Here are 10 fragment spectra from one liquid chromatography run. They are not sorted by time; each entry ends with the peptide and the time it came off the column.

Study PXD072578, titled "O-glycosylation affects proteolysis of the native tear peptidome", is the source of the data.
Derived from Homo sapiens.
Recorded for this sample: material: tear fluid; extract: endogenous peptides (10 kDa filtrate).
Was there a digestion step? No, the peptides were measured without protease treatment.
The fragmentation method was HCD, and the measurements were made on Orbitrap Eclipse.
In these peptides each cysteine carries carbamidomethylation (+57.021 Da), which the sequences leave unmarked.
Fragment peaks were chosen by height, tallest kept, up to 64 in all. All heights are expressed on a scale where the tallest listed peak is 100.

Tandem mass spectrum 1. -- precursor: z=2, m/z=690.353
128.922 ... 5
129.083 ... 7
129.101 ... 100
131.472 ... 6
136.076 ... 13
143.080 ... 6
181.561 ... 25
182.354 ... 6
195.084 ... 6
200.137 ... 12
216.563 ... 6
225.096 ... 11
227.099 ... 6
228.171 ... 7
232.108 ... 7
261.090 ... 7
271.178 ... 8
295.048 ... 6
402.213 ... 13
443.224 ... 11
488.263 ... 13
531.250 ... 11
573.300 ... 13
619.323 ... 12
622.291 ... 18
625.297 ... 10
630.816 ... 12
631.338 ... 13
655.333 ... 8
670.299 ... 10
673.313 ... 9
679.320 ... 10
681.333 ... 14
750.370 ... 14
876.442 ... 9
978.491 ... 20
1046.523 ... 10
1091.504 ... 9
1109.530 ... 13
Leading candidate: AAKMEVKKCVDT
P(correct): 99%
Fragment annotation:
  143.080 b2
  271.178 b3
  402.213 b4
  531.250 b5
  573.300 b10++
  619.323 y10++
  622.291 y5
  630.816 b11++
  681.333 parent-H2O++
  750.370 y6
  978.491 y8
  1046.523 b9
  1091.504 y9-H2O
  1109.530 y9
Elution time: 19.1 minutes

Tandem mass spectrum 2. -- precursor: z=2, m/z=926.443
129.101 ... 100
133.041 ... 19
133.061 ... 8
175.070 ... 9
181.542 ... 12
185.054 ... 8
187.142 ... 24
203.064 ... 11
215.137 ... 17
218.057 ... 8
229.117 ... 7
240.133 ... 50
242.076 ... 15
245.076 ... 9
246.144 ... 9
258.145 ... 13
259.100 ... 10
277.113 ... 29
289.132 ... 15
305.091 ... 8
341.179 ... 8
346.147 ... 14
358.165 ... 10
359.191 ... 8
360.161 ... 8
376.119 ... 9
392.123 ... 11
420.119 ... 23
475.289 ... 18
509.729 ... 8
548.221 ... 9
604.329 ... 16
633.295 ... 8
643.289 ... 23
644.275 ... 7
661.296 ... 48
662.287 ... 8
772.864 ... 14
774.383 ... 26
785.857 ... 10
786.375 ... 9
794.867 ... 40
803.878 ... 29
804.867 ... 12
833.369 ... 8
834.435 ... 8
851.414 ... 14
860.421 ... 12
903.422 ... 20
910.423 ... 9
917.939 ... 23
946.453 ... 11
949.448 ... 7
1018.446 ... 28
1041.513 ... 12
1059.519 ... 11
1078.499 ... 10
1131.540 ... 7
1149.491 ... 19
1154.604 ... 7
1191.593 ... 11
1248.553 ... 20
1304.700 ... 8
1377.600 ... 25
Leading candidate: DSGCKLLEDMVEKTIN
P(correct): 99%
Fragment annotation:
  133.041 imm(C(cam))
  133.061 y1
  175.070 a2
  185.054 b2-H2O
  187.142 internal TI-CO
  203.064 b2
  215.137 internal TI
  218.057 internal GC
  229.117 y2-NH3
  240.133 internal EK-H2O
  242.076 b3-H2O
  245.076 internal ED
  246.144 y2
  258.145 internal EK
  289.132 internal CK
  305.091 internal SGC
  341.179 internal EKT-H2O
  359.191 internal EKT
  360.161 internal MVE
  376.119 internal EDM
  392.123 a4
  420.119 b4
  475.289 y4
  509.729 b9++
  548.221 b5
  604.329 y5
  643.289 b6-H2O
  644.275 b6-NH3
  661.296 b6
  774.383 b7
  794.867 b14-H2O++
  803.878 b14++
  834.435 y7
  851.414 b15-H2O++
  860.421 b15++
  903.422 b8
  917.939 parent-NH3++
  949.448 y8
  1018.446 b9
  1078.499 y9
  1149.491 b10
  1191.593 y10
  1248.553 b11
  1304.700 y11
  1377.600 b12
Elution time: 69.2 minutes

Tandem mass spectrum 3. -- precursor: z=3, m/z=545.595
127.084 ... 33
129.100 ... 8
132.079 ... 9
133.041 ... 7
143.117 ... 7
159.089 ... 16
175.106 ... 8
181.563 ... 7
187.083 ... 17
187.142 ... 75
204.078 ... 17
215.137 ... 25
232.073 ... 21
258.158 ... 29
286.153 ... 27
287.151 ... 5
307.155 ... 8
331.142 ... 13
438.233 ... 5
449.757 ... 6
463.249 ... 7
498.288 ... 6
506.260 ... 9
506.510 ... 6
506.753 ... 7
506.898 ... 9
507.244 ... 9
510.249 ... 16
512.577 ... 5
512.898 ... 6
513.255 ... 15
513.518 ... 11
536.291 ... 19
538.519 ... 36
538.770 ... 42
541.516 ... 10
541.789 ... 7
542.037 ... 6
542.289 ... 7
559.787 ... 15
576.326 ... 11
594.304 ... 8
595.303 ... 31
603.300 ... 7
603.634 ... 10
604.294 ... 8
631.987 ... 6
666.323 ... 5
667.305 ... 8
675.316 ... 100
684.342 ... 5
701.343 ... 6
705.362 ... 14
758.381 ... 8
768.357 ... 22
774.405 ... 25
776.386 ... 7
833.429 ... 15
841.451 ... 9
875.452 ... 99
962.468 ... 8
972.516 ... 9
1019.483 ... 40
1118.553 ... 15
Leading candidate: VWCAVGEQELRKC
P(correct): 99%
Fragment annotation:
  133.041 imm(C(cam))
  159.089 imm(W)
  258.158 a2
  286.153 b2
  331.142 internal CAV
  463.249 y3
  510.249 y8++
  512.577 y12+++
  559.787 y9++
  576.326 y4
  595.303 y10++
  675.316 y11++
  705.362 y5
  768.357 y12++
  833.429 y6
  962.468 y7
  1019.483 y8
  1118.553 y9
Elution time: 40.3 minutes

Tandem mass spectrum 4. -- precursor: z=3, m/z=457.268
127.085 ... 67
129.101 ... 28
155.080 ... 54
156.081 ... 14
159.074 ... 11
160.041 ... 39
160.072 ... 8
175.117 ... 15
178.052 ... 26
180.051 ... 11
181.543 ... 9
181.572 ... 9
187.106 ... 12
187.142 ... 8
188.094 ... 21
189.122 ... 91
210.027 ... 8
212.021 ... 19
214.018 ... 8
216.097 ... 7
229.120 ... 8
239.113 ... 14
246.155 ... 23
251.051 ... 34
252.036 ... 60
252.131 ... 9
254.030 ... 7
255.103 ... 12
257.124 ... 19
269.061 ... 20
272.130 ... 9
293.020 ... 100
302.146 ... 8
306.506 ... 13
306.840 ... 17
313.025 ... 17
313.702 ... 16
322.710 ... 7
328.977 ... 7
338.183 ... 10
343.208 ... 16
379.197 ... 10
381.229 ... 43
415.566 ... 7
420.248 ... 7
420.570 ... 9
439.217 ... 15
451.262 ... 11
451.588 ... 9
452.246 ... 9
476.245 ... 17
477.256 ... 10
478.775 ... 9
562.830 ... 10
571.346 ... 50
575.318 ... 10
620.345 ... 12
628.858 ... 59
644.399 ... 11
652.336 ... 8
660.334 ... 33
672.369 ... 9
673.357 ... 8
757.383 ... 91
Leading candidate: LDGKRKPVTEAR
P(correct): 99%
Fragment annotation:
  175.117 y1
  229.120 b2
  246.155 y2
  451.262 parent-H2O+++
  451.588 parent-NH3+++
  476.245 y4
  562.830 b10++
  571.346 y10++
  575.318 y5
  620.345 y11-NH3++
  628.858 y11++
  672.369 y6
Elution time: 12.7 minutes

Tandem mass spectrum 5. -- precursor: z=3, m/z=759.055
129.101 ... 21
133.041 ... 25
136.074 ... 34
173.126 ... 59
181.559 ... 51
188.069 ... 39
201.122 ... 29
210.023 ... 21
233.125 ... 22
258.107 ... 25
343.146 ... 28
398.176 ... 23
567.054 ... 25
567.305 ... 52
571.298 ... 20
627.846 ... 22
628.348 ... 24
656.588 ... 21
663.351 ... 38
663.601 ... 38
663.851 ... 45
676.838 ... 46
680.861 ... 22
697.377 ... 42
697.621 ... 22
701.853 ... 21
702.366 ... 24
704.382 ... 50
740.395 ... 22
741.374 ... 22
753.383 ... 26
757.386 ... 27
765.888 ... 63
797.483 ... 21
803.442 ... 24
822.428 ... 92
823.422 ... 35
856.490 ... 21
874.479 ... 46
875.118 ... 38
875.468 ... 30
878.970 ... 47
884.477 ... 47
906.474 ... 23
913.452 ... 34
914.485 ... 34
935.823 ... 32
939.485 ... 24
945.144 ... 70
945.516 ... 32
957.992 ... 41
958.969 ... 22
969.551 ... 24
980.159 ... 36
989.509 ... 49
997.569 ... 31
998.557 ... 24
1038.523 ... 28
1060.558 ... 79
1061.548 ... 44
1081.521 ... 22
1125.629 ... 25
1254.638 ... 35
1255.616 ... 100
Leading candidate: LSCSALLQDNIADAVACAKRV
P(correct): 99%
Fragment annotation:
  133.041 imm(C(cam))
  173.126 a2
  201.122 b2
  258.107 internal ADA
  343.146 b3-H2O
  701.853 y13++
  704.382 y6
  753.383 parent-NH3+++
  757.386 y14-NH3++
  765.888 y14++
  803.442 y7
  822.428 y15++
  874.479 y8
  878.970 y16++
  914.485 y17++
  957.992 y18++
  989.509 y9
  1060.558 y10
  1081.521 y20++
Elution time: 66.3 minutes

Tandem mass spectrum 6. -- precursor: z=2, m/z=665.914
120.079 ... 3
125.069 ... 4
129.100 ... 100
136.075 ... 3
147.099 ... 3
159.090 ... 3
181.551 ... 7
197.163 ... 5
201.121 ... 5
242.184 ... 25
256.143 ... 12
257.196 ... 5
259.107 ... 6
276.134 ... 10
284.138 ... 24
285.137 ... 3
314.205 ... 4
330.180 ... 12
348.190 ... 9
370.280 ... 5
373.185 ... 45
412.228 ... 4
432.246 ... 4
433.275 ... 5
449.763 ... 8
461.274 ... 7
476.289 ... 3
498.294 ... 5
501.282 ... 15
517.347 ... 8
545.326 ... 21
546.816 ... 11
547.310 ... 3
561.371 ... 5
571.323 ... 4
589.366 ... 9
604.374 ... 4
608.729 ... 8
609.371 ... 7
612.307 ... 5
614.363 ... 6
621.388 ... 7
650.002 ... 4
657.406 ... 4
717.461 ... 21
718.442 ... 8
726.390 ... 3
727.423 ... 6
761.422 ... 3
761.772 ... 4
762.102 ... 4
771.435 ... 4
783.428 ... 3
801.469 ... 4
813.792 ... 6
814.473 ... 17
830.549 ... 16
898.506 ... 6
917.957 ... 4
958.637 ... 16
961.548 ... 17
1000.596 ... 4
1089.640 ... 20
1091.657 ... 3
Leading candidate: LKKFSLLKPWA
P(correct): 99%
Fragment annotation:
  120.079 imm(F)
  159.090 imm(W)
  201.121 internal SL
  242.184 b2
  256.143 internal PW-CO
  257.196 internal KK
  276.134 y2
  284.138 internal PW
  314.205 internal SLL
  330.180 internal FSL-H2O
  348.190 internal FSL
  370.280 b3
  373.185 y3
  461.274 internal FSLL
  501.282 y4
  517.347 b4
  545.326 y9++
  604.374 b5
  609.371 y10++
  614.363 y5
  621.388 b10++
  657.406 parent-NH3++
  717.461 b6
  814.473 y7
  830.549 b7
  958.637 b8
  961.548 y8
  1089.640 y9
Elution time: 52.1 minutes

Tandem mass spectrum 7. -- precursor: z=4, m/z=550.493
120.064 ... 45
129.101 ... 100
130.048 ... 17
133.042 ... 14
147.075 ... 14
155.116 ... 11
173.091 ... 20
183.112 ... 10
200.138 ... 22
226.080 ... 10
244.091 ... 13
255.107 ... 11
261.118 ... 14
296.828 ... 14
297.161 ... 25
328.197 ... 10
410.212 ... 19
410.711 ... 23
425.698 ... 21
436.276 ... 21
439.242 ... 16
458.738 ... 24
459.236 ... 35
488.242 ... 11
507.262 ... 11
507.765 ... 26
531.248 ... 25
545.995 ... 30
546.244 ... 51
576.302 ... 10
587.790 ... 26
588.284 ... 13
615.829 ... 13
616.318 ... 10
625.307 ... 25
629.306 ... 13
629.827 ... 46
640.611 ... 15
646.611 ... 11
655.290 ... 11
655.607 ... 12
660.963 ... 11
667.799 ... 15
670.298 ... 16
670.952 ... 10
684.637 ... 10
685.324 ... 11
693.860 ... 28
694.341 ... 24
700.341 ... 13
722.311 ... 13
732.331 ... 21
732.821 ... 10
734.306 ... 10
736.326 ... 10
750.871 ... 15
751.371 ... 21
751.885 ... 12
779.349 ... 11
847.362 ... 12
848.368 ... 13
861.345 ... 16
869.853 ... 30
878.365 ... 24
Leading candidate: AKQDSCRSQLCECDKAAAT
P(correct): 99%
Fragment annotation:
  120.064 y1
  133.042 imm(C(cam))
  173.091 y2-H2O
  183.112 b2-NH3
  200.138 b2
  328.197 b3
  531.248 b9++
  545.995 parent-H2O++++
  546.244 parent-NH3++++
  576.302 y6
  587.790 b10++
  646.611 b16+++
  667.799 b11++
  670.298 b17+++
  732.331 b12++
  736.326 y7
  847.362 y8-H2O
  848.368 y8-H2O isotope
  861.345 b14-NH3++
  869.853 b14++
Elution time: 21.8 minutes

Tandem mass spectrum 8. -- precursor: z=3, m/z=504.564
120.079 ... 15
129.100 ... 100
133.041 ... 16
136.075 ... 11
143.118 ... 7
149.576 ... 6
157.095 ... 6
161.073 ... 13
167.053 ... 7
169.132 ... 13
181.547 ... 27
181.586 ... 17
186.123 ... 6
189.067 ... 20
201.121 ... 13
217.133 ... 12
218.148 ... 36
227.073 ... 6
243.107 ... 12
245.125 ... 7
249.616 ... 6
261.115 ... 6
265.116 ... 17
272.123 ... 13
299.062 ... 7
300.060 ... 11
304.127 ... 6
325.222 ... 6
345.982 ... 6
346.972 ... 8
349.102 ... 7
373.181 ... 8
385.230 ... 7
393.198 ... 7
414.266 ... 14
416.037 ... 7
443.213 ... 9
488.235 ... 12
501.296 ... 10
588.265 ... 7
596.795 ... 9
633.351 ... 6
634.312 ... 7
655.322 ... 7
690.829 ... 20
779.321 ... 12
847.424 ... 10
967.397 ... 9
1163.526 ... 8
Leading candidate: MGMCGKSCVSPVKA
P(correct): 99%
Fragment annotation:
  133.041 imm(C(cam))
  161.073 a2
  189.067 b2
  201.121 y2-NH3
  218.148 y2
  325.222 internal PVK
  414.266 y4
  501.296 y5
  847.424 y8
Elution time: 30.4 minutes

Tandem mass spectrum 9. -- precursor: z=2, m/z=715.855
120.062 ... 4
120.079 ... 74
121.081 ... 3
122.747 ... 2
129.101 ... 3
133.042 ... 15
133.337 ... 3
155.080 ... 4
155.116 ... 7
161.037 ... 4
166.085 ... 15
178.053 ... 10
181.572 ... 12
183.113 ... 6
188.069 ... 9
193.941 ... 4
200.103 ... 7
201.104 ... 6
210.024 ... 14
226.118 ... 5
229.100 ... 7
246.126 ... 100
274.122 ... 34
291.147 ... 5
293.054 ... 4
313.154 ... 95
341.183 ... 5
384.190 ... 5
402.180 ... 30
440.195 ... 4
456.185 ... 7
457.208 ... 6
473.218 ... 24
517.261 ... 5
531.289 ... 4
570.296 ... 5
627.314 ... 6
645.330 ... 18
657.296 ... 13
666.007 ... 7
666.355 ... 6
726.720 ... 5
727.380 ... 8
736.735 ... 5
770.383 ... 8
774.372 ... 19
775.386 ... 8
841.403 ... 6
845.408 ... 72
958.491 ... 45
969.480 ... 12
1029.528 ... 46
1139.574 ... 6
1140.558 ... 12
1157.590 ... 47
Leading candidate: CIQAIAENRADAV
P(correct): 98%
Fragment annotation:
  133.042 a1
  200.103 internal QA
  246.126 a2
  274.122 b2
  402.180 b3
  473.218 b4
  531.289 y5
  570.296 y11-H2O++
  627.314 y6-H2O
  645.330 y6
  774.372 y7
  845.408 y8
  958.491 y9
  1029.528 y10
  1139.574 y11-H2O
  1140.558 y11-NH3
  1157.590 y11
Elution time: 41.3 minutes

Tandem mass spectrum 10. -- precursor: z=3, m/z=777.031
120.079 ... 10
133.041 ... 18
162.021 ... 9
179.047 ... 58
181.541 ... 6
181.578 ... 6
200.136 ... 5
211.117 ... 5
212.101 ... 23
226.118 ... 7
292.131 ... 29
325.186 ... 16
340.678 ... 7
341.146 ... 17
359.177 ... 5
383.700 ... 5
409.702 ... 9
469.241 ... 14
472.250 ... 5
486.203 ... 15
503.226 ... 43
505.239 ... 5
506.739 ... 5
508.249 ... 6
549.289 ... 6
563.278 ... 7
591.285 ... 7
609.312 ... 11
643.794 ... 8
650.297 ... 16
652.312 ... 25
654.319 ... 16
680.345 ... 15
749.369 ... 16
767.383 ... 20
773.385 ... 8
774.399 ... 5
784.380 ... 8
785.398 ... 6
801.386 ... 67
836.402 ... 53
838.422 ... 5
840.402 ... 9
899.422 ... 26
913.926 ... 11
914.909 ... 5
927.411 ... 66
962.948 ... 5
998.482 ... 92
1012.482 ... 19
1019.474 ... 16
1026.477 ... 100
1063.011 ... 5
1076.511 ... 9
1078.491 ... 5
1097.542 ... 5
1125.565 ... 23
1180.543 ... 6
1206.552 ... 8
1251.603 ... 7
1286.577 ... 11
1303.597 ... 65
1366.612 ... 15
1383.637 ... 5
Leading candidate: ARFFSASCVPGADKGQFPNLC
P(correct): 99%
Fragment annotation:
  120.079 imm(F)
  133.041 imm(C(cam))
  179.047 y1
  211.117 b2-NH3
  212.101 internal PN
  226.118 internal PGA
  292.131 y2
  325.186 internal PNL
  340.678 b6++
  341.146 internal PGAD
  469.241 internal PGADK
  472.250 internal FPNL
  486.203 y4-NH3
  503.226 y4
  505.239 b9-NH3++
  609.312 b5
  643.794 y12-NH3++
  650.297 y5
  652.312 y12++
  680.345 b6
  749.369 b7-H2O
  767.383 b7
  840.402 b16++
  913.926 b17++
  927.411 b8
  998.482 a9
  1019.474 b19++
  1026.477 b9
  1078.491 y9
  1180.543 b11
  1206.552 y11
  1251.603 b12
  1286.577 y12-NH3
  1303.597 y12
  1366.612 b13
Elution time: 58.3 minutes